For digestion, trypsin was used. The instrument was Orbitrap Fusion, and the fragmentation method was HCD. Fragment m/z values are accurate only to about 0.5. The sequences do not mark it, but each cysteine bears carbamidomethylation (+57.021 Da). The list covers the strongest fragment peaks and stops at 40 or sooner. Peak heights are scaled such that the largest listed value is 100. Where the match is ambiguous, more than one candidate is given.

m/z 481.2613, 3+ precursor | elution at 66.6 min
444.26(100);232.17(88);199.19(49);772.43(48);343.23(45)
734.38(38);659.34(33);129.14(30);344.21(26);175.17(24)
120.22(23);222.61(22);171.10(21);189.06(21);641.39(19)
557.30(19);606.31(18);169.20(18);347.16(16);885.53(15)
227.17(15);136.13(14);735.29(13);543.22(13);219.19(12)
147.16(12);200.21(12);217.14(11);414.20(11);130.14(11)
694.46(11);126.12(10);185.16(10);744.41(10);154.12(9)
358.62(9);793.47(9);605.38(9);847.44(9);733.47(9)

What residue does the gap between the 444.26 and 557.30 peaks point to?
The spacing of 113.04 matches leucine or isoleucine (L/I), whose residue mass is 113.08.

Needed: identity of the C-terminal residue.
Arginine, written R.

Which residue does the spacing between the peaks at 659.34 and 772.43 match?
That is a gap of 113.09, so it matches leucine or isoleucine (L/I) (residue mass 113.08).

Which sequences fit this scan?
1. LYHSSALLLPDGR - almost certain, 99%

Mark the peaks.
444.26 y4, 232.17 y2, 772.43 b7, 659.34 b6, 175.17 y1, 222.61 y4++, 557.30 y5, 606.31 b11++, 347.16 y3, 885.53 b8, 136.13 immonium Y, 414.20 b3

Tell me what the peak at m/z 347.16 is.
The annotation at m/z 347.16 is y3, which stands for the last 3 residues (DGR), charge 1+.

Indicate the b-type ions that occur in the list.
b3, b6, b7, b8 and b11.

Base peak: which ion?
The ion y4 gives the peak at m/z 444.26; it corresponds to the last 4 residues (PDGR), charge 1+.